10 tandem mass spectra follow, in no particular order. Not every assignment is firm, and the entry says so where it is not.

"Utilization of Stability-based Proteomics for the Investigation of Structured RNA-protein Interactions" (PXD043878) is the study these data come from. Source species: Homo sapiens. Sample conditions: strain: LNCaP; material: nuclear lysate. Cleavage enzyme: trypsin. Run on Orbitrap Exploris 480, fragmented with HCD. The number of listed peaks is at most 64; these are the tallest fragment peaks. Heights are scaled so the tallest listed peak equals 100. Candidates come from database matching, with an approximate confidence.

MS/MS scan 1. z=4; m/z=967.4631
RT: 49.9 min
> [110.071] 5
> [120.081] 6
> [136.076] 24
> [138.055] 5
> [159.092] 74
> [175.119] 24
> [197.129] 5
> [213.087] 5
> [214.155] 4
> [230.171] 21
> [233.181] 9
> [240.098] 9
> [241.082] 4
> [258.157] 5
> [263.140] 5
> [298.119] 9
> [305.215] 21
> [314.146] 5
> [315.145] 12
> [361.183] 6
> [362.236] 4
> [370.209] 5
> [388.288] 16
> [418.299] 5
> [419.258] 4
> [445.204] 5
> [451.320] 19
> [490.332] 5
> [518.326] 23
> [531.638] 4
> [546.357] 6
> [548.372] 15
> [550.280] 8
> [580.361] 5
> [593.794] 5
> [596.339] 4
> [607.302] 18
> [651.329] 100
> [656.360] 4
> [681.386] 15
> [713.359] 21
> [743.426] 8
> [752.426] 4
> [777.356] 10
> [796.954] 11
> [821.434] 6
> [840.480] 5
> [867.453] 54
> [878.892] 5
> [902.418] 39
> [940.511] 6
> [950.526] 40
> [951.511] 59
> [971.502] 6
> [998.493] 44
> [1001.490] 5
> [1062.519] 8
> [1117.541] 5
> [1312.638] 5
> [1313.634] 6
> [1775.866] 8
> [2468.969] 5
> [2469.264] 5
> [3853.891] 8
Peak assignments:
ion	m/z
imm W	159.09
b6	867.45
b7	998.49
y1	175.12
imm Y	136.08
b3	518.33
y6-CH4SO	713.36
whole tag	305.22
b4	681.39
y6	777.36
b9 M+1	1313.63
a3	490.33
QQG internal	314.15
QLQ internal	370.21
b9	1312.64
b2	419.26
b5	752.43
b1	362.24
ID: (tmtpro)-GGVYADMWQLQQGQEETSEDTK(tmtpro)PQTM(ox)ER
Confidence in the match: good, 90%
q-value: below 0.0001 | Organism: Homo sapiens | Order taken from the database: W8-Q9, L10-K22, P23-E27

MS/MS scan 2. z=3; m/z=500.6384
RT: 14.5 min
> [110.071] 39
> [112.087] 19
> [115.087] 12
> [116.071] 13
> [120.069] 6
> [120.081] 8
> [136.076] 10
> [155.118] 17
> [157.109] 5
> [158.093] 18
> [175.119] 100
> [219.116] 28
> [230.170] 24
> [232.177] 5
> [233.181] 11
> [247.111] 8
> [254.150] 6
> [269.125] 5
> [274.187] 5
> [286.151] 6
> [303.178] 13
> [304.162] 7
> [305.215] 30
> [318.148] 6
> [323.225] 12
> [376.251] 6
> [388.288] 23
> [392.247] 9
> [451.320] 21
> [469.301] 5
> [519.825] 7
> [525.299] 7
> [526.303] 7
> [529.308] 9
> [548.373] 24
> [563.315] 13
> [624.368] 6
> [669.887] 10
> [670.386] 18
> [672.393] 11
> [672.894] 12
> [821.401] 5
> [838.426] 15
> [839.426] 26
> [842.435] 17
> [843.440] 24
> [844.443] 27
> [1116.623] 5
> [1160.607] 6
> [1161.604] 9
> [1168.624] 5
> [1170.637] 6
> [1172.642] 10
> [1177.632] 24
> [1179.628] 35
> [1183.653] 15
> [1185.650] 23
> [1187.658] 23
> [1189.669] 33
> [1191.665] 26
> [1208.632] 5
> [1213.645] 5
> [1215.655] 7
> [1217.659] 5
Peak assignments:
ion	m/z
y1	175.12
whole tag	305.22
imm R-NH3	112.09
y1-NH3	158.09
y5	563.32
b4²⁺	519.83
b1	376.25
b3²⁺	469.30
y1-H2O	157.11
ID: (tmtpro)-AK(tmtpro)ETVSTR
Confidence in the match: good, 95%
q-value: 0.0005 | Organism: Homo sapiens | Order taken from the database: K2-E3, V5-T7

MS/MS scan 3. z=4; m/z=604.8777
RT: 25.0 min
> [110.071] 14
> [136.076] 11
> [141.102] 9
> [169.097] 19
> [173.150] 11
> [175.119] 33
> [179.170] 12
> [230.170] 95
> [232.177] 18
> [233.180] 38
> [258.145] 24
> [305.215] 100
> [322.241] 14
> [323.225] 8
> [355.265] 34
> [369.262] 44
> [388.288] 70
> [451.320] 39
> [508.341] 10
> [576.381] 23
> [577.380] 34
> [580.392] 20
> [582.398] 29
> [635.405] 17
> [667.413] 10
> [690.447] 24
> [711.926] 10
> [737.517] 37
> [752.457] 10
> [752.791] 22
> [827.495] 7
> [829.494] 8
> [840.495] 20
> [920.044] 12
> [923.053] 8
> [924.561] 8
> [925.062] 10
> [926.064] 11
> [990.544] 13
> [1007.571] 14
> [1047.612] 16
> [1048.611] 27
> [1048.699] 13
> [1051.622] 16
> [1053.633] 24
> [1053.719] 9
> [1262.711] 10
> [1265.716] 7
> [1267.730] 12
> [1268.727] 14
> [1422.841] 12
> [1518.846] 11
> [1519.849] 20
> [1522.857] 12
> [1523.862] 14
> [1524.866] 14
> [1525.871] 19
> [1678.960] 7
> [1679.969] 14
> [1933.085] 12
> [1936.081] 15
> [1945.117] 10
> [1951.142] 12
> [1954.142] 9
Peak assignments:
ion	m/z
whole tag	305.22
b1²⁺	369.26
b1	737.52
y3	258.15
y4	690.45
y10²⁺	840.50
y10	1679.97
ID: (tmtpro)-K(tmtpro)PTTEEK(tmtpro)K(tmtpro)PAA
Confidence in the match: good, 90%
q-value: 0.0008 | Organism: Homo sapiens | Order taken from the database: P2-K7, P9-A11

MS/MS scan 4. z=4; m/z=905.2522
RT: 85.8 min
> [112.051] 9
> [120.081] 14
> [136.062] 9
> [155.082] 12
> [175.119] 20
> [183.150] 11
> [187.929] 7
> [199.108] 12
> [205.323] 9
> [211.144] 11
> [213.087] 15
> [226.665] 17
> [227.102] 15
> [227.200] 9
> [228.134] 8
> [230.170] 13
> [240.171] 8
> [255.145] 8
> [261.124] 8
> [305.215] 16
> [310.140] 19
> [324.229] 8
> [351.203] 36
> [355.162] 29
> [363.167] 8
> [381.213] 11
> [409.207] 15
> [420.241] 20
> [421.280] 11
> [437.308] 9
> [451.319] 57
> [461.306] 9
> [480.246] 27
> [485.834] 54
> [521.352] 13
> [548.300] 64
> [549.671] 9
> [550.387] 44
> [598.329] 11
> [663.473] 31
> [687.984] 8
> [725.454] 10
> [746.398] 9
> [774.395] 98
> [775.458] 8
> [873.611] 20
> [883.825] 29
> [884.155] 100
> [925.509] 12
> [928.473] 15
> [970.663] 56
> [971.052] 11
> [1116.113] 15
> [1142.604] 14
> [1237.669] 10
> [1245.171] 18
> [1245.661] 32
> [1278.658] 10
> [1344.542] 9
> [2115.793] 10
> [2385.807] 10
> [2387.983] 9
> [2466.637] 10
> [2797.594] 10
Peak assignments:
ion	m/z
b5	774.40
b3	548.30
y1	451.32
y6	970.66
y6²⁺	485.83
y2	550.39
y3	663.47
PEQ internal	355.16
PPDVA internal	480.25
b1	420.24
y5	873.61
PPD internal	310.14
whole tag	305.22
b7	928.47
PD internal	213.09
PE internal	227.10
PPDV internal	409.21
imm F	120.08
b9	1142.60
y7²⁺	521.35
PE-CO internal	199.11
PG internal	155.08
LP internal	211.14
y15²⁺	971.05
PPLL internal	421.28
LP-CO internal	183.15
y11²⁺	725.45
b10-H2O	1237.67
a5	746.40
y5²⁺	437.31
QFS internal	363.17
PLL internal	324.23
ID: (tmtpro)-DGAPEPGLTLPDLPEQFSPPDVAPPLLVK(tmtpro)
Confidence in the match: good, 90%
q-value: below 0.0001 | Organism: Homo sapiens | Order taken from the database: G2-A3, P4-E5, P6-G7, L8-T9, L10-P14, E15-S18, P19-V22, P25-L26

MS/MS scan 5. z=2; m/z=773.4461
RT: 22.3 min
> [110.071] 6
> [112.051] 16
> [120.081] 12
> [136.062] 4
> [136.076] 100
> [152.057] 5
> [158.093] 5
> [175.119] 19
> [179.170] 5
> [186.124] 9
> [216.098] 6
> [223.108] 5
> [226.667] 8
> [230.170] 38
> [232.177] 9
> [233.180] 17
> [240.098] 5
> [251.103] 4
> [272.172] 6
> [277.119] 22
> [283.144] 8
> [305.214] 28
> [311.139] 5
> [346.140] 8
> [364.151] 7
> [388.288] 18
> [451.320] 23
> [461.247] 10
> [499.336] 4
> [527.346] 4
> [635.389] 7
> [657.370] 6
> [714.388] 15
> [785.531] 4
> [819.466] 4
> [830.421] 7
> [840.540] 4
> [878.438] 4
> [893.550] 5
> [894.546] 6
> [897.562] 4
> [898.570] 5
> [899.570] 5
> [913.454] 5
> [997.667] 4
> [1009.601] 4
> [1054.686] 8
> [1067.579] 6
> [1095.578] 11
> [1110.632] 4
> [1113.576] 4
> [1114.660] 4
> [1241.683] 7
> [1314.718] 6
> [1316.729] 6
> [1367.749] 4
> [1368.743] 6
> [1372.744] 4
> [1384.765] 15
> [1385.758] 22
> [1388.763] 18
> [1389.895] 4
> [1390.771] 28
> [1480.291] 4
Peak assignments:
ion	m/z
imm Y	136.08
whole tag	305.21
y1	451.32
b2	277.12
b8	1095.58
b3-H2O	346.14
y5	1054.69
b3	364.15
y7²⁺	635.39
a8	1067.58
y4	997.67
y4²⁺	499.34
ID: (ac)-AYSQGGGK(tmtpro)K(tmtpro)
Confidence in the match: firm, 99%
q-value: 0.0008 | Organism: Homo sapiens | Order taken from the database: A1-Y2, G6-K8

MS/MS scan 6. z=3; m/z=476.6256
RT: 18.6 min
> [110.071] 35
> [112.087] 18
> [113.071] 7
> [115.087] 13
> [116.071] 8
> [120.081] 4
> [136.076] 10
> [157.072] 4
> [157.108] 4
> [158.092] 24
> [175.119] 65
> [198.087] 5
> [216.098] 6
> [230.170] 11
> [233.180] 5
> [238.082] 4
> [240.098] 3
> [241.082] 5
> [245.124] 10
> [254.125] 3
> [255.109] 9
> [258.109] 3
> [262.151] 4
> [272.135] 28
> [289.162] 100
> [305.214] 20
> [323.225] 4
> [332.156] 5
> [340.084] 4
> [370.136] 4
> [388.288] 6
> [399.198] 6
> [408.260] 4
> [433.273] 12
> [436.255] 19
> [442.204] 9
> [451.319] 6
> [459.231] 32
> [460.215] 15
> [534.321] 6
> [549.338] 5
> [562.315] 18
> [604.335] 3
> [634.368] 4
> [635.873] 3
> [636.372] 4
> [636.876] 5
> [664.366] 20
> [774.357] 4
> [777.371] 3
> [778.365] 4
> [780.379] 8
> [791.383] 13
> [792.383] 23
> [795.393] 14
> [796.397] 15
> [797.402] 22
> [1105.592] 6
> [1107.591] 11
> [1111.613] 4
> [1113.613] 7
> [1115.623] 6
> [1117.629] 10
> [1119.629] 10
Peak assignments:
ion	m/z
y1	175.12
y1-NH3	158.09
whole tag	305.21
imm R-NH3	112.09
y1-H2O	157.11
ID: (tmtpro)-AK(tmtpro)VAMSGR
Confidence in the match: tentative, 50%
Next best: (tmtpro)-AK(tmtpro)VAMGSR [speculative, 5%]
The peaks leave doubt about the order of one residue pair.

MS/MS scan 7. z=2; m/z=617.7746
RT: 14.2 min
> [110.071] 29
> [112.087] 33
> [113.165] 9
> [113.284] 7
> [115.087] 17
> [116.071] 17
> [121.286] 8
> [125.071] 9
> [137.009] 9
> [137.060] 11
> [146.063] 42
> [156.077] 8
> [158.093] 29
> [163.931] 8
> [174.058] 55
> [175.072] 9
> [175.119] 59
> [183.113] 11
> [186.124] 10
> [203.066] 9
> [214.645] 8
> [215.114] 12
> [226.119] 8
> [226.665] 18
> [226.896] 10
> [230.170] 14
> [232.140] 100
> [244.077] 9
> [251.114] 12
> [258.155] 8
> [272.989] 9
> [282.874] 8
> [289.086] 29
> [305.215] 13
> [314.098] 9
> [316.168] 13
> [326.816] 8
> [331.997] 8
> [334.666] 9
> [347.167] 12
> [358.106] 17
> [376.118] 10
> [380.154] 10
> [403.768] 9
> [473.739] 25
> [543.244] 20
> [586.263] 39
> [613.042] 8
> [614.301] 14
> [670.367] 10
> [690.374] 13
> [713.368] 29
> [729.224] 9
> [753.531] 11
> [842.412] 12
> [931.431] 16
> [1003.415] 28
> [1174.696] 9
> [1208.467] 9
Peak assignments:
ion	m/z
y2	232.14
y1	175.12
b1	174.06
a1	146.06
imm R-NH3	112.09
y1-NH3	158.09
b2	289.09
y6-NH3	713.37
b8	1003.42
y8²⁺	473.74
b3-H2O	358.11
y5-NH3	614.30
y5²⁺	316.17
y2-NH3	215.11
y3	347.17
y7-NH3	842.41
b3	376.12
DS internal	203.07
DS-CO internal	175.07
ID: (ac)-MDSEVQRDGR
Confidence in the match: firm, 99%
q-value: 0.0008 | Organism: Homo sapiens | Order taken from the database: E4-V5, Q6-R7

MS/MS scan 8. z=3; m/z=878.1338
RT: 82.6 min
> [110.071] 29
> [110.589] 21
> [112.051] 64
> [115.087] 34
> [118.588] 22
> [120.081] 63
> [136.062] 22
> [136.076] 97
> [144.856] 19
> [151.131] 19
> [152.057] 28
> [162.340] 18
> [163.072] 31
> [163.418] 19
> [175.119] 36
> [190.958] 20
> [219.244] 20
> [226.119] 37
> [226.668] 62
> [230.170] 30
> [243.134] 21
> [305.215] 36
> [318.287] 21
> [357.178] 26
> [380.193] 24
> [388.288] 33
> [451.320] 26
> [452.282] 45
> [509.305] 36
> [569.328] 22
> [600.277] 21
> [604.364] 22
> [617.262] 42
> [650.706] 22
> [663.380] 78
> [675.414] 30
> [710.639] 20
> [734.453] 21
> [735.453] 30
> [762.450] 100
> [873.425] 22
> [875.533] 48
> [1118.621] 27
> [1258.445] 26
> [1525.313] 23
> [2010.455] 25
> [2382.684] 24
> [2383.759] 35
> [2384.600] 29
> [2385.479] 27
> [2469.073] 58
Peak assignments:
ion	m/z
b5	762.45
imm Y	136.08
b4	663.38
imm F	120.08
b6	875.53
b1	452.28
b2	509.31
whole tag	305.22
y2	163.07
b8	1118.62
IEN internal	357.18
PNPA internal	380.19
PQYPN internal	600.28
a5	734.45
ID: (tmtpro)-FGPGVIENPQYPNPALLSLTGSG
Confidence in the match: good, 90%
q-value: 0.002 | Organism: Homo sapiens | Order taken from the database: P3-G4, E7-N8, P9-G21, S22-G23

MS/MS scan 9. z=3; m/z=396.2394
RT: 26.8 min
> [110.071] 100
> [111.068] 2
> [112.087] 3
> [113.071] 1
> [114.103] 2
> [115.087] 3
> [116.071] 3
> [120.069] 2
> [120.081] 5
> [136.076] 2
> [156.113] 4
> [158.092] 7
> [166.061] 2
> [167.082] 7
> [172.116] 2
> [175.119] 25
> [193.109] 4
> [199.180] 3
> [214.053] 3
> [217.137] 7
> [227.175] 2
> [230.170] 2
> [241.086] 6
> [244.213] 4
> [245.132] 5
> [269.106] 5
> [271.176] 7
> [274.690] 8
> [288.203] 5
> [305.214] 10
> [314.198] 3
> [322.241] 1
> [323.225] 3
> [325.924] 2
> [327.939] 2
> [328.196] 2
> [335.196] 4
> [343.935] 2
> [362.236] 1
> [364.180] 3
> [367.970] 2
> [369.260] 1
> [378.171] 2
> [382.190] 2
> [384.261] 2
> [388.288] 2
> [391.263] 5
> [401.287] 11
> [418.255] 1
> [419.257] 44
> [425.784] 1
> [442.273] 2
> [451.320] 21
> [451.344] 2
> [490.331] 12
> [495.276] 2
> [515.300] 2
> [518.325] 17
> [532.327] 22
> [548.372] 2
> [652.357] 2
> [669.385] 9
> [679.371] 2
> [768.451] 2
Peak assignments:
ion	m/z
imm H	110.07
b1	419.26
y1	175.12
y4	532.33
b2	518.33
a2	490.33
y3	401.29
whole tag	305.21
y5	669.39
y2-NH3	271.18
y1-NH3	158.09
ML-CO internal	217.14
HM internal	269.11
a1	391.26
y2	288.20
ML internal	245.13
y5²⁺	335.20
LL-CO internal	199.18
imm R-NH3	112.09
y5-NH3	652.36
LL internal	227.18
y3-NH3	384.26
y6	768.45
HML internal	382.19
b3²⁺	328.20
y4-NH3	515.30
HMLL internal	495.28
ID: (tmtpro)-NVHMLLR
Confidence in the match: firm, 99%
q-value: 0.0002 | Organism: Homo sapiens | Order taken from the database: none

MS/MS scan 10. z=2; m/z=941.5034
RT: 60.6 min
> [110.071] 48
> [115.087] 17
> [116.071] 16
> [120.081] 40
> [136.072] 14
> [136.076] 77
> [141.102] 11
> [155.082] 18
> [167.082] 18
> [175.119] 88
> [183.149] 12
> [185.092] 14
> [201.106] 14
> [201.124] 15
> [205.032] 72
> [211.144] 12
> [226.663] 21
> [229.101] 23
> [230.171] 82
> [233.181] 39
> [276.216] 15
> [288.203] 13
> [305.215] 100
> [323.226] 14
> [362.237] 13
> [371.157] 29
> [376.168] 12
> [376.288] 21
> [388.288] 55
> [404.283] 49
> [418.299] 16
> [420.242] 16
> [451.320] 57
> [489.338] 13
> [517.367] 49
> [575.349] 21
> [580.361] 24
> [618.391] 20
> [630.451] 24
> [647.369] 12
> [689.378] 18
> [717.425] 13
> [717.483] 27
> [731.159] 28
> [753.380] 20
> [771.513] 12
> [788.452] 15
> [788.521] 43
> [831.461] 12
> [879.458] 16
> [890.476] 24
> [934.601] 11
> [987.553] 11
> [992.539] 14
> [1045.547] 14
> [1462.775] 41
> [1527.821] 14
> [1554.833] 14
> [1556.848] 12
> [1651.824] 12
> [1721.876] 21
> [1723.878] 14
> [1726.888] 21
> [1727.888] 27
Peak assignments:
ion	m/z
whole tag	305.22
y1	175.12
y14	1462.78
imm F	120.08
y8	890.48
b1	420.24
b6	879.46
b7	992.54
b4	647.37
ID: (tmtpro)-DGLGMTLPSPSFTVR
Confidence in the match: good, 90%
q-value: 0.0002 | Organism: Homo sapiens | Order taken from the database: G2-G4, M5-T6, P8-V14